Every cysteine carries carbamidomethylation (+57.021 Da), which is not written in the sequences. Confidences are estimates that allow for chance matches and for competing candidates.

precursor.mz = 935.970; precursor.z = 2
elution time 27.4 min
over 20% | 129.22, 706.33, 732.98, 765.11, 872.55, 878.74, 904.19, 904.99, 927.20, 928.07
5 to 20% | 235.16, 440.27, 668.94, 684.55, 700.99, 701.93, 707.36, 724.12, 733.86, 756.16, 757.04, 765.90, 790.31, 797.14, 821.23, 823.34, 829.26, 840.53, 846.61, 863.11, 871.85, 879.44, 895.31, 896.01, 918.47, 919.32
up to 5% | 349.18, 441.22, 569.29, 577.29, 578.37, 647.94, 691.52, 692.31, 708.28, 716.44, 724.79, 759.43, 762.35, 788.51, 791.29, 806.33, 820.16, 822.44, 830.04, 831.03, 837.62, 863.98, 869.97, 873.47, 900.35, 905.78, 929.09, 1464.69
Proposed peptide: DVKPHNVM(+15.99)IDHEHRK - very strong
Calculated monoisotopic mass: 1869.9268 Da | Intensity explained: 38% | Source protein: Casein kinase II subunit alpha (Csnk2a1, Q60737) | Location: 156-170 | Taxon: Mus musculus | Precursor neutral mass: 1869.925 Da | Residues whose order the peaks leave open: P4-H5, M8-I9, E12-K15
Marked peaks: y12²⁺ (765.11), y5 (706.33), y1-H2O (129.22), precursor-H2O²⁺ (927.20), y14²⁺ (878.74), y3 or b4 (440.27), y13²⁺ (829.26), y5 13C (707.36), y6 (821.23), b8-H2O (919.32), b7 (790.31), b6 (691.52), b5 (577.29), a7 (762.35), y4 (569.29), y10²⁺ (647.94), b7 13C (791.29)

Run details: Sample: Mus musculus. Recorded for this sample: material: cells; treatment: bait: wild-type EGFP-ANKRD11. The peptides result from digestion with trypsin. The data were collected using HCD fragmentation. MS2 resolution: low (0.5 m/z tolerance).